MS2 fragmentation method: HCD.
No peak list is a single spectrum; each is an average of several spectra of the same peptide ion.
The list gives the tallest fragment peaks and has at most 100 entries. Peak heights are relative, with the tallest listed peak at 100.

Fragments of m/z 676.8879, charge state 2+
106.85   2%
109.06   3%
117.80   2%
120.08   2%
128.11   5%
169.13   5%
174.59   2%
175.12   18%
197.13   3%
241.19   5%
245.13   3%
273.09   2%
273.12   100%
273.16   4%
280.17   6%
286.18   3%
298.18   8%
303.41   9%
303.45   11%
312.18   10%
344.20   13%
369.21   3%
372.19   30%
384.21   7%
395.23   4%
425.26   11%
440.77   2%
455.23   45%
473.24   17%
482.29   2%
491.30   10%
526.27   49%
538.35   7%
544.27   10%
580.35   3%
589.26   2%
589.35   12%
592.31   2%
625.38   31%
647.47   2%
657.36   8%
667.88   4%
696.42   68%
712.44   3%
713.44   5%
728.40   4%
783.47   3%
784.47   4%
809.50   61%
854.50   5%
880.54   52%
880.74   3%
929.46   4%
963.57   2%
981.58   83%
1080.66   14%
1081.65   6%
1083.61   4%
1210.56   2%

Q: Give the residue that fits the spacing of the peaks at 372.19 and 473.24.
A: The gap comes to 101.05. The residue that fits is threonine (T), residue mass 101.05.

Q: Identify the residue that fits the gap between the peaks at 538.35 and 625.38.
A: The gap is 87.03, which matches serine (S), residue mass 87.03.

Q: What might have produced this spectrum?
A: [Formyl]-FPVTAIASILHR
Estimated probability: 99%

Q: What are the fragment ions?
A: 175.12 [y1], 312.18 [y2], 425.26 [y3], 538.35 [y4], 625.38 [y5], 696.42 [y6], 809.50 [y7], 880.54 [y8], 440.77 [y8^2], 981.58 [y9], 491.30 [y9^2], 1080.66 [y10], 589.35 [y11^2], 273.12 [b2], 372.19 [b3], 473.24 [b4], 544.27 [b5], 657.36 [b6], 728.40 [b7], 963.57 [y9-18], 482.29 [y9-18^2], 580.35 [y11-18^2], 455.23 [b4-18], 526.27 [b5-18], 245.13 [a2], 344.20 [a3], 667.88 [p-18^2], 169.13 [internal-PV-28], 197.13 [internal-PV], 280.17 [internal-PVT-18], 286.18 [internal-TAI], 298.18 [internal-PVT], 369.21 [internal-PVTA], 120.08 [imm F], 1081.65 [y10 iso1]

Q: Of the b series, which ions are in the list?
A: b2, b3, b4, b5, b6 and b7.

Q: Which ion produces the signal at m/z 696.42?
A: The peak at m/z 696.42 is assigned to y6, which represents the last 6 residues (ASILHR), charge 1+.

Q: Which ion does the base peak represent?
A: That peak, m/z 273.12, is b2: the first 2 residues (FP), charge 1+.

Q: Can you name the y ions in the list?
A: y1, y2, y3, y4, y5, y6, y7, y8, y9, y10 and y11.